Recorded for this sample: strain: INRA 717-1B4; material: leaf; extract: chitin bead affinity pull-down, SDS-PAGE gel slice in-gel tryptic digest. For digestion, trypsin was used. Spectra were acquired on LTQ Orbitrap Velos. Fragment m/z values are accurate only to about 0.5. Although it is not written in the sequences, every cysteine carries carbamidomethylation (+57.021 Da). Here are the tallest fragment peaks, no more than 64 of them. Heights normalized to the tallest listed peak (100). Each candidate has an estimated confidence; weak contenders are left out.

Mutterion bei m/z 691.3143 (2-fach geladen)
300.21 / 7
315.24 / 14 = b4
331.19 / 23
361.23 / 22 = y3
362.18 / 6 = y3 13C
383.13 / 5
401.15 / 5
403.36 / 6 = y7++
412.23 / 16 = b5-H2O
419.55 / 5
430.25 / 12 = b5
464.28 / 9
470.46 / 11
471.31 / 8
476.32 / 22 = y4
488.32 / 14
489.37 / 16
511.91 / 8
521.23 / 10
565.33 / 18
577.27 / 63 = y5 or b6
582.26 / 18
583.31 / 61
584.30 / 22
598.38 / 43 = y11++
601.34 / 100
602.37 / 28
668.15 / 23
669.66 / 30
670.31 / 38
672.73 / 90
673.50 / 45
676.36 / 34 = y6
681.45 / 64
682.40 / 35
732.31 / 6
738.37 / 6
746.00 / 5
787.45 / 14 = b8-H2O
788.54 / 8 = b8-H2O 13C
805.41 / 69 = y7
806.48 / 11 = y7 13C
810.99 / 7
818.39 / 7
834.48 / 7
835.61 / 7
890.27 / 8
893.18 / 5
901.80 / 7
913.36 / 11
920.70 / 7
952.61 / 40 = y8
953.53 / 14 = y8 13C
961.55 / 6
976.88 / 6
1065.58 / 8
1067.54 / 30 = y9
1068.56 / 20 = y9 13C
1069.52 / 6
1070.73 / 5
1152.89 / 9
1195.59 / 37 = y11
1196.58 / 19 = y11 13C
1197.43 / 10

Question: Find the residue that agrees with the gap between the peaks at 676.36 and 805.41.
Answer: Gap of 129.05 observed, consistent with residue mass 129.04 for glutamate (E).

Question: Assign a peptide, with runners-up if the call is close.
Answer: SVGADFEVTDGER
Confidence: 0.99

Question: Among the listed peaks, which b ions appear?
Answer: b4 and b5.

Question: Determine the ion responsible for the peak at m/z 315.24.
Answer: m/z: 315.24 | Ion: b4 | Description: the first 4 residues (SVGA), charge 1+

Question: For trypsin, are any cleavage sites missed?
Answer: Count: 0.

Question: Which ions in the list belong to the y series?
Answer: y3, y4, y6, y7, y8, y9 and y11.